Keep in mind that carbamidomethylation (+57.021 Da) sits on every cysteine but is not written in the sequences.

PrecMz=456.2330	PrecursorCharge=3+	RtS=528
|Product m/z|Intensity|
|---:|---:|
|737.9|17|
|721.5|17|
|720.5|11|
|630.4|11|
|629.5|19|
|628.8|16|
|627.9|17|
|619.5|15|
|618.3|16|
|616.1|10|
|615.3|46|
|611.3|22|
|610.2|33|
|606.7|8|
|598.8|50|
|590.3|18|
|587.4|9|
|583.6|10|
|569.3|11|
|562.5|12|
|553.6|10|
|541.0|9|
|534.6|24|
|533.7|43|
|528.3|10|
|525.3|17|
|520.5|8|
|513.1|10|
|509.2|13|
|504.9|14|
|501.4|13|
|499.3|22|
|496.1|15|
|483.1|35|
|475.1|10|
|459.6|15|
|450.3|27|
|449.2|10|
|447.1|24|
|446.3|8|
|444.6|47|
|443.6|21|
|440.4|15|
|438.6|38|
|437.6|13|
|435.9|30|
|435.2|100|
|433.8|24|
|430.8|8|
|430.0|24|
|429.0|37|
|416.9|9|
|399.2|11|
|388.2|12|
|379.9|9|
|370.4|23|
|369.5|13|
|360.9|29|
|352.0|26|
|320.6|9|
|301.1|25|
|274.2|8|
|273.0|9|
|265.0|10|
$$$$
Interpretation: HYSIKQTTM[Oxidation]NK (99%)
PTMs: oxidation on M9
Molecular formula: C58H95N17O19S
Monoisotopic mass: 1365.6711 Da
Explained intensity: 16%
Bonds covered: 6 of 10
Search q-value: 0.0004
Measured neutral mass: 1365.677 Da
Fragment matches:
m/z 301.1: b2
m/z 388.2: b3
m/z 433.8: y7^2+
m/z 509.2: y4
m/z 533.7: y9^2+
m/z 610.2: y5
m/z 615.3: y10^2+

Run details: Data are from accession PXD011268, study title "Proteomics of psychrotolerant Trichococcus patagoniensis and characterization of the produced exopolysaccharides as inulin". Taxonomy: Trichococcus patagoniensis. Sample conditions: strain: DSM 18806T; material: cells; treatment: growth at 0 °C; extract: French press lysate, in-gel tryptic digest; fraction: gel slice b. Digestion of the proteins employed trypsin. Spectra were recorded on LTQ Orbitrap using CID fragmentation. Fragment m/z values are accurate only to about 0.5.